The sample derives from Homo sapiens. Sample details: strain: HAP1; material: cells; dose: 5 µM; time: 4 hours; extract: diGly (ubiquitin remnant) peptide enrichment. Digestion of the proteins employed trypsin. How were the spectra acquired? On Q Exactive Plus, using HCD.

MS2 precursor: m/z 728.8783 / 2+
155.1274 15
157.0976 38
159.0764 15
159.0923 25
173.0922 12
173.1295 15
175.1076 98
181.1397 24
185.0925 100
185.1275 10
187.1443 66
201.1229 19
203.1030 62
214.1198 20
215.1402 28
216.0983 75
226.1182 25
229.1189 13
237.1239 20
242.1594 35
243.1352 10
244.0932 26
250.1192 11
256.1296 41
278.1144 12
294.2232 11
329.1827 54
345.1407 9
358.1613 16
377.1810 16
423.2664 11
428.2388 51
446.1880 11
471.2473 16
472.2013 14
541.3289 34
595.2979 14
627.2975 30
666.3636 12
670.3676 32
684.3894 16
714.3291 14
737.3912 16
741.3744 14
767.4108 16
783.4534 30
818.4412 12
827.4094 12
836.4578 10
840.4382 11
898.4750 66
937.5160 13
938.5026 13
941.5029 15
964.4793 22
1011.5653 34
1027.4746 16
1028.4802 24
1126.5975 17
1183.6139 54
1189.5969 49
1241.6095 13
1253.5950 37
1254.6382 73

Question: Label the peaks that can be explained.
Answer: 185.09 -> b2-H2O, 175.11 -> a2, 1254.64 -> y11, 898.48 -> y7, 203.10 -> b2, 1183.61 -> y10, 428.24 -> y3, 256.13 -> b3-H2O, 242.16 -> y2, 541.33 -> y4, 1011.57 -> y8, 670.37 -> y5, 783.45 -> y6, 215.14 -> IE-CO internal, 244.09 -> AGD internal, 159.09 -> immonium W, 201.12 -> DI-CO internal, 1126.60 -> y9, 358.16 -> DIE internal, 471.25 -> IDIE internal, 155.13 -> y1, 229.12 -> DI internal, 173.09 -> TA internal, 446.19 -> b5, 243.14 -> IE internal, 345.14 -> TAGD internal

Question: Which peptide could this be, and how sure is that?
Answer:
- TTAGDIDIELWSK(+8.01) 0.99

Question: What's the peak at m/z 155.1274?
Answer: You are looking at y1 at m/z 155.1274, which corresponds to the last residue (K), charge 1+.